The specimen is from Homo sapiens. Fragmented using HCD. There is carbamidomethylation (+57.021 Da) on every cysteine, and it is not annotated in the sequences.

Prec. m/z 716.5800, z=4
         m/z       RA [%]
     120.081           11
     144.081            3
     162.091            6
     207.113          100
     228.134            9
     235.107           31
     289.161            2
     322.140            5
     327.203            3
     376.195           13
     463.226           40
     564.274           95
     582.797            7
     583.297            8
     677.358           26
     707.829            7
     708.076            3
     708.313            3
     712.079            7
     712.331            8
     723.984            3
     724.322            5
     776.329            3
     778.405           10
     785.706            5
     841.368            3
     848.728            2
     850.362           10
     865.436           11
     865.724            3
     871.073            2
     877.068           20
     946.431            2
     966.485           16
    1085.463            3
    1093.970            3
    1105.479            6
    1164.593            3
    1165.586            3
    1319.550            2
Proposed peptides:
1. SFSTSHEGLEEDKDHPTTSTLTSSNR | 0.99
Modified residues: none | Elemental formula: C117H183N35O49 | Precursor error: +0.2 ppm | Share of listed intensity explained: 89% | Source protein: CD44 antigen (CD44, P16070) | Residues: 512-537 | Measured neutral mass: 2862.291 Da
Assignments: 289.161 y2; 376.195 y3; 463.226 y4; 564.274 y5; 677.358 y6; 778.405 y7; 865.436 y8; 966.485 y9; 1164.593 y11; 582.797 y11²⁺; 877.068 y24³⁺; 235.107 b2; 322.140 b3; 776.329 b7; 946.431 b9; 1319.550 b12; 724.322 b13²⁺; 850.362 b15²⁺; 1093.970 b20²⁺; 841.368 b15-H2O²⁺; 1085.463 b20-NH3²⁺; 207.113 a2; 712.079 p-H2O⁴⁺; 712.331 p-NH3⁴⁺; 120.081 immonium F; 583.297 y11²⁺ isotope; 1165.586 y11 isotope